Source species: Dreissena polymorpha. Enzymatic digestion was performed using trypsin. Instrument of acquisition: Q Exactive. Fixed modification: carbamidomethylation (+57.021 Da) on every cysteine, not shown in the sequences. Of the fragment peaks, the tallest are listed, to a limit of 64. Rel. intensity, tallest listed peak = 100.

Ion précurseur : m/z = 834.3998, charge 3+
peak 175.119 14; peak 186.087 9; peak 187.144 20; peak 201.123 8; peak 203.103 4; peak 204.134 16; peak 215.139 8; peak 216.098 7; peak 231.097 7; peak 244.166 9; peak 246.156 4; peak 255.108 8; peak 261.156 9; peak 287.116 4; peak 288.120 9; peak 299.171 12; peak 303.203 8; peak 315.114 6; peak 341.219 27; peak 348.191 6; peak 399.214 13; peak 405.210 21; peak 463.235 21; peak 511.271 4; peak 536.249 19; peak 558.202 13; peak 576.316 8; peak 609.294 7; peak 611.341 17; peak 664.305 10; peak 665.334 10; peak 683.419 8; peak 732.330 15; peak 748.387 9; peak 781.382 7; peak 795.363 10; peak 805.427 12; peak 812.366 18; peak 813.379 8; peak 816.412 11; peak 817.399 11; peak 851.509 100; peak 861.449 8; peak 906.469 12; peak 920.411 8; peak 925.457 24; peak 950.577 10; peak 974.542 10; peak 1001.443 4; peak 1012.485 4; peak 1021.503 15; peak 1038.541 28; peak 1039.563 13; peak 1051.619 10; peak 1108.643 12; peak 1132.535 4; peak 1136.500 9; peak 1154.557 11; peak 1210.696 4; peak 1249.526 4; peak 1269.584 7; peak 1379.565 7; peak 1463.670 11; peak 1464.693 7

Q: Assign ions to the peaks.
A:
| m/z | ion |
|---|---|
| 186.087 | b2 |
| 204.134 | y2 |
| 255.108 | b3-18 |
| 303.203 | y3 |
| 315.114 | int(PGC) |
| 463.235 | y4 |
| 511.271 | b10-17^2 |
| 576.316 | y5 |
| 665.334 | b7 |
| 732.330 | y14^2 |
| 748.387 | y7 |
| 805.427 | y8 |
| 812.366 | b8 |
| 906.469 | y9 |
| 925.457 | b9 |
| 974.542 | b10-64 |
| 1021.503 | y10 |
| 1038.541 | b10 |
| 1132.535 | y11-17 |
| 1463.670 | y14 |

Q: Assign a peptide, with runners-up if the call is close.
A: {"NASIAAHM(+15.99)ILPGCQDTGTAICVGK": "very strong, 99%"}
Probable co-eluting peptide: TIENTGTVPAPAVQIR, 2+, precursor 833.96. Ions: y1 175.119, b2 215.139, y6 683.419, b8 816.412, y8 851.509, y9 950.577, y10 1051.619, y11 1108.643